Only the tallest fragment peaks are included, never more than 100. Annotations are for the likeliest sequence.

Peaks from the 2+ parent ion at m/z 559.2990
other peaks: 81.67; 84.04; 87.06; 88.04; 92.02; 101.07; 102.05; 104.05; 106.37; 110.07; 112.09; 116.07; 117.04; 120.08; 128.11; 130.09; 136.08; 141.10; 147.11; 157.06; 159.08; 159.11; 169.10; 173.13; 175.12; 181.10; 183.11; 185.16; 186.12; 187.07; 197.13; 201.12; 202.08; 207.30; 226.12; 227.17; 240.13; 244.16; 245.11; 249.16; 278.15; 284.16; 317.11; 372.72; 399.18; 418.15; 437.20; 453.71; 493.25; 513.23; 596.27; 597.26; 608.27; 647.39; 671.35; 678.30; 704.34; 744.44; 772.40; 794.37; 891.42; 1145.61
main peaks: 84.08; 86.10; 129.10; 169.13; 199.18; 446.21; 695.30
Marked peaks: y1 (147.11) | y2 (278.15) | y4 (493.25) | y5 (608.27) | y6 (695.30) | y7 (794.37) | y8 (891.42) | y8^2 (446.21) | b2 (227.17) | y1-18 (129.10) | y1-17 (130.09) | y8-18^2 (437.20) | a2 (199.18) | int PV-28 (169.13) | int PV (197.13) | int PVS (284.16) | int SDN (317.11) | int PVSD (399.18) | int SDNT (418.15) | int PVSDN (513.23) | immonium K-17 (84.08) | immonium L/I (86.10) | immonium N (87.06) | immonium D (88.04) | immonium M (104.05)
Call: LIPVSDNTMK
Match confidence: 99%
Formula: C48H84N12O16S | Calculated mass: 1116.5849 Da | Precursor error: -1.3 ppm | Matched intensity: 73% | Backbone bonds with an ion: 7 of 9 | From protein: LOW QUALITY PROTEIN: titin (LOC103524768, A0A3Q0IN52) | Order not fixed by the main ion series: N7-T8

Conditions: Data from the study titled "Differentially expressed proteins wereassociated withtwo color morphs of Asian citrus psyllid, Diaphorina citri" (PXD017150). This sample is of Diaphorina citri origin. The protein sample was treated with trypsin for digestion. Acquired on Q Exactive.